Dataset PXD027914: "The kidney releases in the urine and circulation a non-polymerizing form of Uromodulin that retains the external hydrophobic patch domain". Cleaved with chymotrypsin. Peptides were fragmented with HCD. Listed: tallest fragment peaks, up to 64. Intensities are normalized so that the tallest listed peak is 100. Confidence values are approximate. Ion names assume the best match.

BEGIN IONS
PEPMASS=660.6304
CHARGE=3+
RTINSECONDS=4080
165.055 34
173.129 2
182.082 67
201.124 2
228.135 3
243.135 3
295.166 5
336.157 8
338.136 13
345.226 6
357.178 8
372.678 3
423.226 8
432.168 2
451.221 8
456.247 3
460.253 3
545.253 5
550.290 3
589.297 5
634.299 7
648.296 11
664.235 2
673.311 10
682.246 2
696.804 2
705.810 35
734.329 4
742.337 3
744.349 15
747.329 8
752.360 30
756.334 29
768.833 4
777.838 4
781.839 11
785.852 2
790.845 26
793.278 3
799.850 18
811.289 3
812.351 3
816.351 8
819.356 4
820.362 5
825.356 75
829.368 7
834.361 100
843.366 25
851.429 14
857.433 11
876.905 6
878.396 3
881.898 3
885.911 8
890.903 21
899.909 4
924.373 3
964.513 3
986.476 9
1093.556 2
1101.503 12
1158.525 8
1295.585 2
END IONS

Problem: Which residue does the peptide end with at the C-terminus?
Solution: Y = tyrosine.

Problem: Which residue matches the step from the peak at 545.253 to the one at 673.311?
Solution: Gap: 128.058 | Match: glutamine (Q) | Residue mass: 128.059

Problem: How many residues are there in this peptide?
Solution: 17 residues.

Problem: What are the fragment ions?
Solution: {"y1 +Y": 182.082, "y2 +I": 295.166, "b3 +RDC[+57.0215]": 432.168, "b4 +L": 545.253, "b5 +Q": 673.311, "b6 +A": 744.349, "b6++": 372.678, "b7 +L": 857.433, "b8 +E": 986.476, "b9 +D": 1101.503, "b10 +G": 1158.525, "b11 +H": 1295.585, "b11++": 648.296, "b12++ +D": 705.810, "b13++ +T": 756.334, "b14++ +S": 799.850, "b15++ +S": 843.366, "b16++ +I": 899.909, "y4-H2O": 451.221, "b12-H2O++": 696.804, "b13-H2O++": 747.329, "b14-H2O++": 790.845, "b15-H2O++": 834.361, "b16-H2O++": 890.903, "int(SI-CO)": 173.129, "int(SI)": 201.124, "int(LE)": 243.135}

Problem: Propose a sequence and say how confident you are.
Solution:
1. RDC[+57.0215]LQALEDGHDTSSIY 0.99

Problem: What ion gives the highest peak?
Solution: The annotation at m/z 834.361 is b15-H2O++, which stands for the first 15 residues (RDCLQALEDGHDTSS), charge 2+ after loss of water.

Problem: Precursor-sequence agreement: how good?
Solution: Calculation gives m/z 660.6303, hence an error of +0.2 ppm.